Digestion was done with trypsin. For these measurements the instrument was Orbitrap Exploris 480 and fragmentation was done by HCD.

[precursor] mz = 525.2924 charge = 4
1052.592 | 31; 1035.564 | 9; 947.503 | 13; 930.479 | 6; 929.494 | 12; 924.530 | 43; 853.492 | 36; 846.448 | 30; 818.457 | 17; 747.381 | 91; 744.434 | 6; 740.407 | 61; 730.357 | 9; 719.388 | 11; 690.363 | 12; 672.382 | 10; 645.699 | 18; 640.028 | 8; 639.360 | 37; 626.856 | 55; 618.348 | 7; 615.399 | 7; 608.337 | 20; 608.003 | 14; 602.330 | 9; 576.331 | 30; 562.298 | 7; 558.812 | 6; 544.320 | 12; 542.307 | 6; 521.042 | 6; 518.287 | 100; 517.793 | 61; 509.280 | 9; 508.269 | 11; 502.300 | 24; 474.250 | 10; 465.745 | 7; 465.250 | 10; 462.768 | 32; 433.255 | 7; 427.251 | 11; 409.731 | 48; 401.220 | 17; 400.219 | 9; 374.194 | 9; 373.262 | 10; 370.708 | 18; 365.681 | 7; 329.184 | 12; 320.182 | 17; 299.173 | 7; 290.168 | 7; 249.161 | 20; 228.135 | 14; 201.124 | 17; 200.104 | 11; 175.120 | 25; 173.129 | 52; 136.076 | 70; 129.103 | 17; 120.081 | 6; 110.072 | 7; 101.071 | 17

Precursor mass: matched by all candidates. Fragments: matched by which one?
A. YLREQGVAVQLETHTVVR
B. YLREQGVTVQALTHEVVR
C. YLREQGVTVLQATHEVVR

The peptide is YLREQGVTVQALTHEVVR (B). Compare the matched b and y ions: 11 for A, 24 for B and 20 for C.

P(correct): 99%
Fragment annotation:
immonium Q: 101.071
immonium H: 110.072
immonium Y: 136.076
internal VT-CO: 173.129
y1: 175.120
internal QA: 200.104
internal VT: 201.124
internal VQ: 228.135
a2: 249.161
internal VQA: 299.173
y5²⁺: 320.182
internal TVQ: 329.184
b6-NH3²⁺: 365.681
y6²⁺: 370.708
y3: 373.262
b6²⁺: 374.194
internal TVQA: 400.219
y7²⁺: 427.251
b3: 433.255
y8²⁺: 462.768
b8-H2O²⁺: 465.250
b8-NH3²⁺: 465.745
b8²⁺: 474.250
y4: 502.300
y9-H2O²⁺: 517.793
y9-NH3²⁺: 518.287
parent-NH3⁴⁺: 521.042
b4: 562.298
y10²⁺: 576.331
y16³⁺: 608.003
y16³⁺ isotope: 608.337
y11-NH3²⁺: 618.348
y11²⁺: 626.856
y5: 639.360
y17³⁺: 645.699
b5: 690.363
a6: 719.388
b6-NH3: 730.357
y6: 740.407
b6: 747.381
a7: 818.457
b7: 846.448
y7: 853.492
y8: 924.530
b8-H2O: 929.494
b8-NH3: 930.479
b8: 947.503
y9-NH3: 1035.564
y9: 1052.592